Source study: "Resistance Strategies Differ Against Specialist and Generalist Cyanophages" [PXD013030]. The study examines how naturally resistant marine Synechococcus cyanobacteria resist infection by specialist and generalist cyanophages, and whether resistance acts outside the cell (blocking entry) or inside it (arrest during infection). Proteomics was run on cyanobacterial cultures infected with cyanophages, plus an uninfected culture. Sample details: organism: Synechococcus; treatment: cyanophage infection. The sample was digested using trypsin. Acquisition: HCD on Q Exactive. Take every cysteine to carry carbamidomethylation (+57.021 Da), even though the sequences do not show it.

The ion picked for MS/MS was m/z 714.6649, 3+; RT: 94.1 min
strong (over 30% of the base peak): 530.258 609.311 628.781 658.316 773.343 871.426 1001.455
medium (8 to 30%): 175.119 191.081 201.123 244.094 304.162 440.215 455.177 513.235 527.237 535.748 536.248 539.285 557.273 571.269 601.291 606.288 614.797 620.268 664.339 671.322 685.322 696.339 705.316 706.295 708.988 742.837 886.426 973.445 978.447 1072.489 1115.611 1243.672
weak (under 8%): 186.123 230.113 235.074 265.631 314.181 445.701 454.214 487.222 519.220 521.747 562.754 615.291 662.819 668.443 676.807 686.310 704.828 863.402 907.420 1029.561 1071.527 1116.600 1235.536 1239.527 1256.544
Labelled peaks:
175.119 y(1) +R
304.162 y(2) +E
530.258 y(4) +PE
265.631 y(4)^2+
601.291 y(5) +A
658.316 y(6) +G
773.343 y(7) +D
886.426 y(8) +I
1001.455 y(9) +D
1072.489 y(10) +A
186.123 b(2) +KG
314.181 b(3) +Q
536.248 b(5) +AE(na)
664.339 b(6) +K
907.420 b(8) +QD
454.214 b(8)^2+
535.748 b(9)^2+ +Y
571.269 b(10)^2+ +A
1256.544 b(11) +D
628.781 b(11)^2+
685.322 b(12)^2+ +I
742.837 b(13)^2+ +D
513.235 y(4)-NH3
519.220 b(5)-NH3
445.701 b(8)-NH3^2+
527.237 b(9)-NH3^2+
562.754 b(10)-NH3^2+
1239.527 b(11)-NH3
620.268 b(11)-NH3^2+
676.807 b(12)-NH3^2+
708.988 p-NH3^3+
244.094 int(QD)
Top candidate: KGQAEKQDYADIDGAPEER with a sodium ion in place of a proton (+21.982 Da) (unlocalised)
Assignment confidence: 0.90
Precursor neutral mass: 2140.973 Da